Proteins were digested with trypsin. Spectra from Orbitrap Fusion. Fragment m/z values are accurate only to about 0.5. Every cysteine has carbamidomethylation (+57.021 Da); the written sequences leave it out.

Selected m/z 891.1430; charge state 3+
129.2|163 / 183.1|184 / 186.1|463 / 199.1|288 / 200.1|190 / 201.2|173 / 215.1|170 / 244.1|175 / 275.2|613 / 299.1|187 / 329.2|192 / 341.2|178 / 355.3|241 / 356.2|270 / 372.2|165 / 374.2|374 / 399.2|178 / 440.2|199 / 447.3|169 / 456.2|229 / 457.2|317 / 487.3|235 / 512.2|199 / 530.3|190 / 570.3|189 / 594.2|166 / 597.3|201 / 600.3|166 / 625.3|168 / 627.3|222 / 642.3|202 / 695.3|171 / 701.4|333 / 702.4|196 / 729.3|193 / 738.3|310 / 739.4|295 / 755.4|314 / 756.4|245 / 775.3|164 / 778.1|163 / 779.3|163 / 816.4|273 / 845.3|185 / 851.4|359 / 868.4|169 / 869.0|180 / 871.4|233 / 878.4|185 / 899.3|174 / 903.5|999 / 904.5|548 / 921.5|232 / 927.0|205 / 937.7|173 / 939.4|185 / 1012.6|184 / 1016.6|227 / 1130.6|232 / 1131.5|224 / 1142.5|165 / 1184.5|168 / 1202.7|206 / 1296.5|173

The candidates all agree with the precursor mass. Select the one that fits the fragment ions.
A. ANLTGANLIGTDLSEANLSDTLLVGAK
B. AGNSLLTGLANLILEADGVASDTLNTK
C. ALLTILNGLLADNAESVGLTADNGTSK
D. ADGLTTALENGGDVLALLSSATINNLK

A
Tally of matched b and y ions: 16 for A, 3 for B, 4 for C and 5 for D.

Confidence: 99%
Ions assigned: y9 = 903.5, y3 = 275.2, y9 isotope = 904.5, b2 = 186.1, y4 = 374.2, b9-NH3 = 851.4, y7 = 701.4, b5 = 457.2, b8 = 755.4, b8-NH3 = 738.3, y8 = 816.4, y4-H2O = 356.2, y5 = 487.3, y11 = 1130.6, y10 = 1016.6, b7 = 642.3, b5-NH3 = 440.2, y7 isotope = 702.4, b3 = 299.1, y5 2+ = 244.1, b9 = 868.4, b7-NH3 = 625.3, y6 = 600.3, a4 = 372.2